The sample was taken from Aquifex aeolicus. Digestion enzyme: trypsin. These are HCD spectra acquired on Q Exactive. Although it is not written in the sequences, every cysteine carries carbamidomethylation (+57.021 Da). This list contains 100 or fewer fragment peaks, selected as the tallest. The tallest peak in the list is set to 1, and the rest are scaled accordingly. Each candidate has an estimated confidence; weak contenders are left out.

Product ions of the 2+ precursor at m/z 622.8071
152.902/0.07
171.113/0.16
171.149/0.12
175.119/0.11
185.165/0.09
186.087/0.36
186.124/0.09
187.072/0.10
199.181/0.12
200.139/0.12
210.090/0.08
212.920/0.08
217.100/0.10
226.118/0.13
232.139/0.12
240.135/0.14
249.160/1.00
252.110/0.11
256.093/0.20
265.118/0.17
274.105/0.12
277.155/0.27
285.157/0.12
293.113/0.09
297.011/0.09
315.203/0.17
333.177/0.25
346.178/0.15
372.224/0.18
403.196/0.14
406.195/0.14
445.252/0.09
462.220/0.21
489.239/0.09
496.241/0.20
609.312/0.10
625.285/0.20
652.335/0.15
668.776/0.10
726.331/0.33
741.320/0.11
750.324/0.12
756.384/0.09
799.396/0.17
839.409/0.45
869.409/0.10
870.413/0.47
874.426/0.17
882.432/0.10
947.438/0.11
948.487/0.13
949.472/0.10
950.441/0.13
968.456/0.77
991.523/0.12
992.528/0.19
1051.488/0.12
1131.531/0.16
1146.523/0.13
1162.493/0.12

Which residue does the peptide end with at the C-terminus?
Lysine [K].

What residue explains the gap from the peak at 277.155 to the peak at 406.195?
It works out to 129.040, which fits glutamate (E) (residue mass 129.043).

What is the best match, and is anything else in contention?
  LYELTYEGEK, 99%

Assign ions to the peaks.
[(249.160, "a2"), (968.456, "y8"), (839.409, "y7"), (726.331, "y6"), (277.155, "b2"), (333.177, "y3"), (462.220, "y4"), (625.285, "y5"), (406.195, "b3"), (950.441, "y8-H2O")]

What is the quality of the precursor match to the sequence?
The expected m/z is 622.8059, making the error +1.9 ppm.